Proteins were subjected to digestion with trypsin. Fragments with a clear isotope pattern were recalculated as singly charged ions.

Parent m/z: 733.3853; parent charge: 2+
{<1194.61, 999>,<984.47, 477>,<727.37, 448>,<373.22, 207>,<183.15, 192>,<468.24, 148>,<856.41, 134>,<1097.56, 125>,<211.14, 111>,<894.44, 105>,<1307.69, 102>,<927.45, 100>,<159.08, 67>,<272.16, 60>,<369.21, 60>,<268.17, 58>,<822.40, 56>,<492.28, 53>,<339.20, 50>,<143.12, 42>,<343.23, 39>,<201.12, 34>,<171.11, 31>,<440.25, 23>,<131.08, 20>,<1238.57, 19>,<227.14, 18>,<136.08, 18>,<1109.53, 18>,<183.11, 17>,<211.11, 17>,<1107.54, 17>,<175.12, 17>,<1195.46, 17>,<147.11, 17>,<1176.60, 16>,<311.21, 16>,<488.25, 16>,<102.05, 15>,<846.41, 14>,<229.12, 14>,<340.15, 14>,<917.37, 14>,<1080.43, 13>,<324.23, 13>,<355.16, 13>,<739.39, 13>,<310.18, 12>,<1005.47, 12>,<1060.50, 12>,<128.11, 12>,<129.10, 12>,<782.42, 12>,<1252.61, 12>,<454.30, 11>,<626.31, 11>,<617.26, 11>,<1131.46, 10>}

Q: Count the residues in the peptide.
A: Peptide length = 15 residues.

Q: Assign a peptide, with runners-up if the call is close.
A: SALPIGAEPAADPTR (confidence 0.99)

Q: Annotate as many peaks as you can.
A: 102.05 is Imm-E, 131.08 is a2, 143.12 is int IG-28, 159.08 is b2, 171.11 is int IG, 175.12 is y1, 183.15 is int LP-28, 211.14 is int LP, 268.17 is int PIG, 272.16 is b3, 324.23 is int LPI, 339.20 is int PIGA, 355.16 is int GAEP, 369.21 is b4, 373.22 is y3, 468.24 is int PIGAE, 488.25 is y4, 727.37 is y7, 739.39 is b8, 856.41 is y8, 927.45 is y9, 984.47 is y10, 1097.56 is y11, 1176.60 is y12-18, 1194.61 is y12, 1307.69 is y13

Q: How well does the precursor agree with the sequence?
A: The error is -0.8 ppm, given a calculated m/z of 733.3859.

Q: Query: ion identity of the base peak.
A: The ion at m/z 1194.61 is y12, corresponding to the last 12 residues (PIGAEPAADPTR), charge 1+.